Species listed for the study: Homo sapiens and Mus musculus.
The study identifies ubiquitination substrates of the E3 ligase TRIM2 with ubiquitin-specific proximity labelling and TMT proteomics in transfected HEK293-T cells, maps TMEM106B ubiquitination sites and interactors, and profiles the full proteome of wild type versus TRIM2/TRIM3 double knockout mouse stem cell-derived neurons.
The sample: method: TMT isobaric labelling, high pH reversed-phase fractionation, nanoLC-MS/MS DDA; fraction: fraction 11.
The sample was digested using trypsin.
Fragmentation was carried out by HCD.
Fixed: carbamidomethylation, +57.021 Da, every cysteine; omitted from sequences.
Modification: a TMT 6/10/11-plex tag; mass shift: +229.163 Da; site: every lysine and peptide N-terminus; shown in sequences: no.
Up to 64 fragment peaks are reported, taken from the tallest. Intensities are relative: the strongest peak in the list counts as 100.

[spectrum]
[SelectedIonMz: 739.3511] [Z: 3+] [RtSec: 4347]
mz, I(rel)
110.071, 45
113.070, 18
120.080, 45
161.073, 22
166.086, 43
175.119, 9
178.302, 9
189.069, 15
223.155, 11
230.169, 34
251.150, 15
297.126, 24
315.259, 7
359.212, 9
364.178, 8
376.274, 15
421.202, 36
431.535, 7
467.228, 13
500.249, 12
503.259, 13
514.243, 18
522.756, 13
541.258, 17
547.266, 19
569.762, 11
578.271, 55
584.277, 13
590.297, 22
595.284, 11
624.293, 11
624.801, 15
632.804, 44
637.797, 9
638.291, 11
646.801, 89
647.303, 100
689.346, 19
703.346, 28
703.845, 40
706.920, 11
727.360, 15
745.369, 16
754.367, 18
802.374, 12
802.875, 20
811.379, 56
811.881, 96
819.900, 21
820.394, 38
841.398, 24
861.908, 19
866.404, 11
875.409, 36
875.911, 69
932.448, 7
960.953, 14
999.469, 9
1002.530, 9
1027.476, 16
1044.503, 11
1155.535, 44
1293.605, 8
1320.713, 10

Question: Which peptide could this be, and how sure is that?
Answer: EGSSHNWQHITDQIGMF [99%]

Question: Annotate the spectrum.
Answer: H immonium (110.071), F immonium (120.080), internal GM-CO (161.073), y1 (166.086), internal GM (189.069), internal HI-CO (223.155), tag ion (230.169), internal HI (251.150), y2 (297.126), b1 (359.212), b5 2+ (364.178), b6 2+ (421.202), y4 (467.228), b7 2+ (514.243), b8-NH3 2+ (569.762), b8 2+ (578.271), b4 (590.297), y5 (595.284), b9-H2O 2+ (637.797), b9-NH3 2+ (638.291), b9 2+ (646.801), b9 2+ isotope (647.303), b10 2+ (703.346), b10 2+ isotope (703.845), b5 (727.360), b12-H2O 2+ (802.374), b12-NH3 2+ (802.875), b6 (841.398), b13-H2O 2+ (866.404), b13 2+ (875.409), b13 2+ isotope (875.911), b7 (1027.476), b8 (1155.535)

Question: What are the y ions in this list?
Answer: y1, y2, y4 and y5.

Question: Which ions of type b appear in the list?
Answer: b1, b4, b5, b6, b7, b8, b9, b10 and b13.

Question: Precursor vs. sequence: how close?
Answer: Error in ppm: -0.2 (calculated m/z 739.3513).

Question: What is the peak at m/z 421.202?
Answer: The peak at m/z 421.202 belongs to b6 2+, i.e. the first 6 residues (EGSSHN), charge 2+.